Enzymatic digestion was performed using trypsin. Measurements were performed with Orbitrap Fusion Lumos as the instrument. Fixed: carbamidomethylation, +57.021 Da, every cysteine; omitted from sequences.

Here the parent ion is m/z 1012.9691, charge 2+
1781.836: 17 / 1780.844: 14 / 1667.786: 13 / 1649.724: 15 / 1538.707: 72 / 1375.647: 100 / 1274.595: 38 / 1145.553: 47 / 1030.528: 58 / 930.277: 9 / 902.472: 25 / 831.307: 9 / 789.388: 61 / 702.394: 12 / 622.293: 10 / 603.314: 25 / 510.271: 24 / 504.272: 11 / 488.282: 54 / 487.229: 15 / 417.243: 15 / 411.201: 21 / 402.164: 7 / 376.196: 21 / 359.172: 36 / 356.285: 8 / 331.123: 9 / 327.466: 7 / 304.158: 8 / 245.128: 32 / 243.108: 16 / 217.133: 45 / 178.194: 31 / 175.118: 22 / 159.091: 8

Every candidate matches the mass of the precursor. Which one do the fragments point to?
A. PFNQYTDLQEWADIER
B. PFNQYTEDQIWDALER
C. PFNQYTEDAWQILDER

Option B. Matches (b and y ions) = 12 for A, 15 for B and 11 for C.

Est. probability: 99%
Fragment matches: W immonium 159.091 | y1 175.118 | a2 217.133 | internal-NQ 243.108 | b2 245.128 | y2 304.158 | b3 359.172 | y3 417.243 | b4 487.229 | y4 488.282 | y5 603.314 | y6 789.388 | y7 902.472 | y8 1030.528 | y9 1145.553 | y10 1274.595 | y11 1375.647 | y12 1538.707 | y13-NH3 1649.724